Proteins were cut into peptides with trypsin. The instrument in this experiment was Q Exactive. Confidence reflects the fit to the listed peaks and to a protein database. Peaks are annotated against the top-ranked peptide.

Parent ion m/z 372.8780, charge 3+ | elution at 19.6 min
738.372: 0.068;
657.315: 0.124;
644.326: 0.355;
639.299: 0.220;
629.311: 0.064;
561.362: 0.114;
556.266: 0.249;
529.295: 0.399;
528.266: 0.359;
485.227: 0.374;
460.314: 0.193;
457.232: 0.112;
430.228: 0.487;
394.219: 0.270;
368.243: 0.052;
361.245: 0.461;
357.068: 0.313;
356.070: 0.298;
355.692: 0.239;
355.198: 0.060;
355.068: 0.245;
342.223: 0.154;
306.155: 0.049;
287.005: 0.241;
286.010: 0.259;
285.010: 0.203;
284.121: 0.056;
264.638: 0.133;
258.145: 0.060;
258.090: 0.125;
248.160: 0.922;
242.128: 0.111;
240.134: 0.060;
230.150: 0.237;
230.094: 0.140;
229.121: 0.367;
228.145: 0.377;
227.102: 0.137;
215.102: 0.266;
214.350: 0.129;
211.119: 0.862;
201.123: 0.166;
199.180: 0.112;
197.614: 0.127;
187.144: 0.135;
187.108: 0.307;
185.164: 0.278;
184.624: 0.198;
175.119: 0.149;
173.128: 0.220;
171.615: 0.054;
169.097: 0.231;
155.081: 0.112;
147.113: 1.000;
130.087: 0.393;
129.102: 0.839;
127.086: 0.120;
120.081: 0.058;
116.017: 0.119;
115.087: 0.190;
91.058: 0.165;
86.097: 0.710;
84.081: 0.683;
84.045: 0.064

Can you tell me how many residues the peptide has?
10 residues.

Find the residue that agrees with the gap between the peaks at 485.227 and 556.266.
The interval measures 71.039 and matches alanine (A), residue mass 71.037.

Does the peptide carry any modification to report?
Yes. Modification list: carbamidomethylation on C4.

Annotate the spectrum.
y1 147.113 | y2 248.160 | y3 361.245 | y4 460.314 | y5 561.362 | b2 228.145 | b4 485.227 | b5 556.266 | b6 657.315 | y1-H2O 129.102 | y1-NH3 130.087 | y2-H2O 230.150 | b2-NH3 211.119 | b6-H2O 639.299 | b7-H2O 738.372 | a4 457.232 | immonium K-NH3 84.081 | immonium L/I 86.097

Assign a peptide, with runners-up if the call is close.
ARPC[Carbamidomethyl]ATVITK
Certainty: 0.99
Lower-ranked matches: -

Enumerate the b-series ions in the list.
b2, b4, b5 and b6.

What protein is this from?
Alpha-2-macroglobulin (DPMN_107739, A0A9D4K7I7), residues 307 to 316.

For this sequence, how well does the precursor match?
The expected m/z is 372.8780, making the error +0.1 ppm.